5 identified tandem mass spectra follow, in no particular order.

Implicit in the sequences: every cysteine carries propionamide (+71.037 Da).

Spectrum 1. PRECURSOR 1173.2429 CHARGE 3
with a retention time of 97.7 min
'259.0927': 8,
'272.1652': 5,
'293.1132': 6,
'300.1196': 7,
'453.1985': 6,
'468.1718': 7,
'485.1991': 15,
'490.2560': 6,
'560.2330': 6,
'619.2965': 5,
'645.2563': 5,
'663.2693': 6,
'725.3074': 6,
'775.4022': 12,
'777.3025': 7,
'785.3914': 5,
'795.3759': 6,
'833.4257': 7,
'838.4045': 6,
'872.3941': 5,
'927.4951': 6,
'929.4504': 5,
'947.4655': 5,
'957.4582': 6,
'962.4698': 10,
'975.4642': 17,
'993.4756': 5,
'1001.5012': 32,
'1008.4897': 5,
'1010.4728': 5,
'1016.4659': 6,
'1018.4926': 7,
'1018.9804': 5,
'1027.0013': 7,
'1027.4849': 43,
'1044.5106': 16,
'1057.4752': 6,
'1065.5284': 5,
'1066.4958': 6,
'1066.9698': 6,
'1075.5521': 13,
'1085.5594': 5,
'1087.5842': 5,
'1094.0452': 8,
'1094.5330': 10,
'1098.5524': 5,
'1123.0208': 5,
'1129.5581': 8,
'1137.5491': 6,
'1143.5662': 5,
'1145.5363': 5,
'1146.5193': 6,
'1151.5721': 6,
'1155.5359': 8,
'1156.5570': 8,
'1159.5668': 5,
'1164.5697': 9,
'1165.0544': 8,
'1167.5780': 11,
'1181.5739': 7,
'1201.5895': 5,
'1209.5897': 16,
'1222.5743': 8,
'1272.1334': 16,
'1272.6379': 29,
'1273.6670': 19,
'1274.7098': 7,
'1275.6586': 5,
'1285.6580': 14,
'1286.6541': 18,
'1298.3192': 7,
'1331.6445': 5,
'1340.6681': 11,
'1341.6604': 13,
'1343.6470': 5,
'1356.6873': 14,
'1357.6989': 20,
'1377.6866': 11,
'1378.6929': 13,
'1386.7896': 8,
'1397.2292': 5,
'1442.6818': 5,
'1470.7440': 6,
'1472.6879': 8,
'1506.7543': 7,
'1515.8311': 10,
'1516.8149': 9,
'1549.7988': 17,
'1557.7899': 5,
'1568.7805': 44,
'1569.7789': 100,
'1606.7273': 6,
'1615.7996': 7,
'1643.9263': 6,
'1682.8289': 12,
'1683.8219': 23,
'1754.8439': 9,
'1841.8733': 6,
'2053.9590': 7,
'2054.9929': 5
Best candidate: EEFTAFLHPEEFEHMKEIVVLETLEDIDK, 99%
Matched peaks: b2 259.0927, y4 490.2560, b5-H2O 560.2330, y5 619.2965, b6 725.3074, y7 833.4257, b7 838.4045, b14²⁺ 872.3941, a8 947.4655, b8-H2O 957.4582, y8 962.4698, b8 975.4642, b17-H2O²⁺ 1057.4752, b17²⁺ 1066.4958, y9 1075.5521, y18-H2O²⁺ 1085.5594, b18²⁺ 1123.0208, precursor-NH3³⁺ 1167.5780, y21²⁺ 1272.1334, y21²⁺+i 1272.6379, y11 1273.6670, y22-H2O²⁺ 1331.6445, y22²⁺ 1340.6681, y12 1386.7896, y23²⁺ 1397.2292, y24²⁺ 1470.7440, y13 1515.8311, b13 1606.7273, y14 1643.9263

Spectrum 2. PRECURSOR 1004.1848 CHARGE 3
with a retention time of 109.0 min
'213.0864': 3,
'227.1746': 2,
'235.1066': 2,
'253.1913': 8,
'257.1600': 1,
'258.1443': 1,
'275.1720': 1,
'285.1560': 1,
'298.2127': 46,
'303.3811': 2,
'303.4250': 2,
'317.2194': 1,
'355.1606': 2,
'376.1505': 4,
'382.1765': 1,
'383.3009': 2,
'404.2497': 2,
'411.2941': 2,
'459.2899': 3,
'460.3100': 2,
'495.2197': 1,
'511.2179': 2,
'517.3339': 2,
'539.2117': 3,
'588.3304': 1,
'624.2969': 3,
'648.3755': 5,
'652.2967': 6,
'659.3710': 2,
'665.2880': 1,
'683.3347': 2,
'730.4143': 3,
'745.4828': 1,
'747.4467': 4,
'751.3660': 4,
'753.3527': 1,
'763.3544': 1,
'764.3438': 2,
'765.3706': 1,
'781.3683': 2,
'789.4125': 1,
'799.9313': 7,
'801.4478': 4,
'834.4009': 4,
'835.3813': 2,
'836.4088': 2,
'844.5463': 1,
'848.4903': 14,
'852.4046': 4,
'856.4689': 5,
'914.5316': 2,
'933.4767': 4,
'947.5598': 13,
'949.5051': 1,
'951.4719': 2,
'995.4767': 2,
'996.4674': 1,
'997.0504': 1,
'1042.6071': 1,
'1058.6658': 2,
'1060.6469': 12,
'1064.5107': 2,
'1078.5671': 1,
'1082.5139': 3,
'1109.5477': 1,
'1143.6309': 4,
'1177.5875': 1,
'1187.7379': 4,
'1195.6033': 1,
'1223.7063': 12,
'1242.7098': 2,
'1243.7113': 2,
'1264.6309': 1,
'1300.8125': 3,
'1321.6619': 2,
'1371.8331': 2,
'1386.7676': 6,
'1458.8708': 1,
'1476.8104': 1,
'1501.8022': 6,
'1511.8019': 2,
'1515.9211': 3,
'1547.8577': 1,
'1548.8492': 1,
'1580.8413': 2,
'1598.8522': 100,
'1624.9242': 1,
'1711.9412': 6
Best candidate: SFFWNVAPGAESAVASFVTQLAAAEALQK, 90%
Matched peaks: b2 235.1066, y2-H2O 257.1600, y2-NH3 258.1443, y2 275.1720, b3 382.1765, y4 459.2899, y5 588.3304, y6 659.3710, y7 730.4143, b6-H2O 763.3544, b6-NH3 764.3438, b6 781.3683, y8 801.4478, b7-H2O 834.4009, b7-NH3 835.3813, b7 852.4046, y9 914.5316, y10 1042.6071, y11 1143.6309, y12 1242.7098, y12+i 1243.7113, y14 1476.8104, y15 1547.8577, y15+i 1548.8492

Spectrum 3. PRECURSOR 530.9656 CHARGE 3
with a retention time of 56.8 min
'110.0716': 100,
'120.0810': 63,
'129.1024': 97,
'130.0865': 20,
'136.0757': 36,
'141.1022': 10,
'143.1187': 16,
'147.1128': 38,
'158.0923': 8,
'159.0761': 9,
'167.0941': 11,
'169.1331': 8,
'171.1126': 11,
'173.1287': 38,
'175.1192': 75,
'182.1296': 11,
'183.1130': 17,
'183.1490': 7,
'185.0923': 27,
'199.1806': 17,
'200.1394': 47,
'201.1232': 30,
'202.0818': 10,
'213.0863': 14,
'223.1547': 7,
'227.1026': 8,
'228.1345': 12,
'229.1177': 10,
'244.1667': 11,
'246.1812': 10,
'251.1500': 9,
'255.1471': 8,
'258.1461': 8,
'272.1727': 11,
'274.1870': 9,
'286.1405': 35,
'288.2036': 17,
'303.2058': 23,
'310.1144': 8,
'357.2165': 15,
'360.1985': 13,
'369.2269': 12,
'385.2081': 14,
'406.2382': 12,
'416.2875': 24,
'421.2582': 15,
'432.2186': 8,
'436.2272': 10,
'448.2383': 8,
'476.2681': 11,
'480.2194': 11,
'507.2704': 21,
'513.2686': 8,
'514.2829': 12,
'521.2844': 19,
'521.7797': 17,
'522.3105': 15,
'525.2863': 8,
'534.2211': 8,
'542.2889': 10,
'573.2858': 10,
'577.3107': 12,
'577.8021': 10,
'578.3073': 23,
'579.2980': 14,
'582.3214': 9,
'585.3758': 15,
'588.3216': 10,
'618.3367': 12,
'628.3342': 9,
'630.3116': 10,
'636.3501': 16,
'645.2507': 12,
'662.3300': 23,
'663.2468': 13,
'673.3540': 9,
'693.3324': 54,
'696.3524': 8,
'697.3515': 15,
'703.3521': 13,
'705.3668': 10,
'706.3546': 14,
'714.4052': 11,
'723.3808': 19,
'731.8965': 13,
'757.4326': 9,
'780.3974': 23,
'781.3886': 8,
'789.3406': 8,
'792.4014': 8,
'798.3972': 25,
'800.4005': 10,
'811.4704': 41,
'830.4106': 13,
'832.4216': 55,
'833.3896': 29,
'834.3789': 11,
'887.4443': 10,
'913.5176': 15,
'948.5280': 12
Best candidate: KNLCIHPEVTPLR, 99%
Matched peaks: immonium H 110.0716, y1-NH3 158.0923, y1 175.1192, y2 288.2036, y7²⁺ 406.2382, precursor-NH3³⁺ 525.2863, y5 585.3758, y10²⁺ 618.3367, y12-NH3²⁺ 723.3808, y12²⁺ 731.8965, y7 811.4704, y8 948.5280

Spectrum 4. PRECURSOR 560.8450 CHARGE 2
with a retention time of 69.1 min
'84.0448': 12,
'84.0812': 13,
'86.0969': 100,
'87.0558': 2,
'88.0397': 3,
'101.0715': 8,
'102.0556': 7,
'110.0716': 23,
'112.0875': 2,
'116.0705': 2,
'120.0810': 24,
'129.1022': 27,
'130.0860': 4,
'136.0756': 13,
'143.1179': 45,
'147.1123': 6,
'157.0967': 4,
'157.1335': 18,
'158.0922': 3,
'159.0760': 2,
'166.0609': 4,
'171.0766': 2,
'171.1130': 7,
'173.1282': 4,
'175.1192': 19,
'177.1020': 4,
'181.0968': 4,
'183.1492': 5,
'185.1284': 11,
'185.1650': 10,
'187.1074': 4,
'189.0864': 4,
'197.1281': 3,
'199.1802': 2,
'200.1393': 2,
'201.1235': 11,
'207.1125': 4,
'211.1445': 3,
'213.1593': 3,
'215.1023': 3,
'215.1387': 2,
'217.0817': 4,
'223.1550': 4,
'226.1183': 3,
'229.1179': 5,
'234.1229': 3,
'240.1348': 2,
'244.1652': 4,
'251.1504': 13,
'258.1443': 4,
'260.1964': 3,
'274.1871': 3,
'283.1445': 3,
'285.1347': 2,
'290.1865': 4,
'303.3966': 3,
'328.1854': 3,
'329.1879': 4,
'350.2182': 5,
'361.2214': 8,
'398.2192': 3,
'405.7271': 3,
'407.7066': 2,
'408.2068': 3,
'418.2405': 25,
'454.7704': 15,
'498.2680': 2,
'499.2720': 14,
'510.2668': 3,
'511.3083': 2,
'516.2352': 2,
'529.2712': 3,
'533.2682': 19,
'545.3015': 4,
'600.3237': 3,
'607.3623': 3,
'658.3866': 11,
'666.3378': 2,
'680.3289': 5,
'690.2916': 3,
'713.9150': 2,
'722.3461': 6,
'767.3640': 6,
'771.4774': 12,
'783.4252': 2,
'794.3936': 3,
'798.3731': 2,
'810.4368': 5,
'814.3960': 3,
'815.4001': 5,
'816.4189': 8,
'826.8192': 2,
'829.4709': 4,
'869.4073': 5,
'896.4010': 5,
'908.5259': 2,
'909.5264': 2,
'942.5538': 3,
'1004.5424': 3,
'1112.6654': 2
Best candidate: VLHLLEQIR, 98%
Matched peaks: immonium E-H2O 84.0448, immonium L/I 86.0969, immonium Q 101.0715, immonium E 102.0556, immonium H 110.0716, immonium R-NH3 112.0875, y1-NH3 158.0922, y1 175.1192, a2 185.1650, b2 213.1593, b3 350.2182, y7²⁺ 454.7704, y8²⁺ 511.3083, y4 545.3015, y5 658.3866, y6 771.4774, y7 908.5259

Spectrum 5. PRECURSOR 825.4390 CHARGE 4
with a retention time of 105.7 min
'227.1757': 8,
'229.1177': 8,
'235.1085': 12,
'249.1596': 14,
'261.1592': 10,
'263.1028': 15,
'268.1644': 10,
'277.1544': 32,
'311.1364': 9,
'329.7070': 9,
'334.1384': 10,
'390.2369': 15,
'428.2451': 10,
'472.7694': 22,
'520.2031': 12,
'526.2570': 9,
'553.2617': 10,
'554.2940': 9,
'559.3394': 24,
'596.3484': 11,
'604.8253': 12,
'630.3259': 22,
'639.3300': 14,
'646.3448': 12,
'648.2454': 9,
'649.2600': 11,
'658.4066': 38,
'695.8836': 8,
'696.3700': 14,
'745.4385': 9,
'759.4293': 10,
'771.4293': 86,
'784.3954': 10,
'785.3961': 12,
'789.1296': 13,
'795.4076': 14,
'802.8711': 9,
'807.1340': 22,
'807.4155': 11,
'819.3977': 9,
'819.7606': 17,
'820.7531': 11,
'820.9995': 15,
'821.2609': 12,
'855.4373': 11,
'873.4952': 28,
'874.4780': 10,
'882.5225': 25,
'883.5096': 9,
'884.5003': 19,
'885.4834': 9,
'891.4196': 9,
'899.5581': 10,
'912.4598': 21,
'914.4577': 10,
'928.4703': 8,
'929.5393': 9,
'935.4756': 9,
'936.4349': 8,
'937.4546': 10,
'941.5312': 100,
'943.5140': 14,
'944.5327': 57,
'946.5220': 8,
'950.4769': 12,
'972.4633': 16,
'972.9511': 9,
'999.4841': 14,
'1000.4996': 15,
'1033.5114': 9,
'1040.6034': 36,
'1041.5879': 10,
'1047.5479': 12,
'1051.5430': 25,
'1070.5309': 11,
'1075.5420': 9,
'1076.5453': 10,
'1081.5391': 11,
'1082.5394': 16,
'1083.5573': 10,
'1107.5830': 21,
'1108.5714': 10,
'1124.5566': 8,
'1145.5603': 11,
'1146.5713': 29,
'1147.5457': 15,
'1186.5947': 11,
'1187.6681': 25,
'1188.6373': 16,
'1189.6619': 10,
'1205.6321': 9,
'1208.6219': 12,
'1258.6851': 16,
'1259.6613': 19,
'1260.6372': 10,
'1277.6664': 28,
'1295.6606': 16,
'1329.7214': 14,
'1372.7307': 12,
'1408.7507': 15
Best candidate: RAFALVSQAYTSIIADDFAAFVGLPVEEAVK, 99%
Matched peaks: int II 227.1757, int VE 229.1177, int AY 235.1085, int DF 263.1028, int GLP 268.1644, b6²⁺ 329.7070, int DFA 334.1384, b4-H2O 428.2451, b9²⁺ 472.7694, b10²⁺ 554.2940, b5 559.3394, b11²⁺ 604.8253, b12-H2O²⁺ 639.3300, b6 658.4066, b13-H2O²⁺ 695.8836, b13-NH3²⁺ 696.3700, b7 745.4385, y7 771.4293, b8 873.4952, y8 884.5003, y9 941.5312, b9 944.5327, y10 1040.6034, b20-H2O²⁺ 1047.5479, b10 1107.5830, y11 1187.6681, b11 1208.6219, y12 1258.6851, y24²⁺ 1277.6664, b12 1295.6606, y13 1329.7214, b13 1408.7507

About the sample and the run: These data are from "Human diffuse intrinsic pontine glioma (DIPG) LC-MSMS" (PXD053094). The sample was sourced from Homo sapiens. Sample conditions: material: anti-Flag immunoprecipitate from whole-cell lysate; extract: Flag affinity pull-down, SDS-PAGE gel bands. The peptides result from digestion with trypsin. Spectra were acquired by HCD fragmentation; the instrument was Q Exactive HF.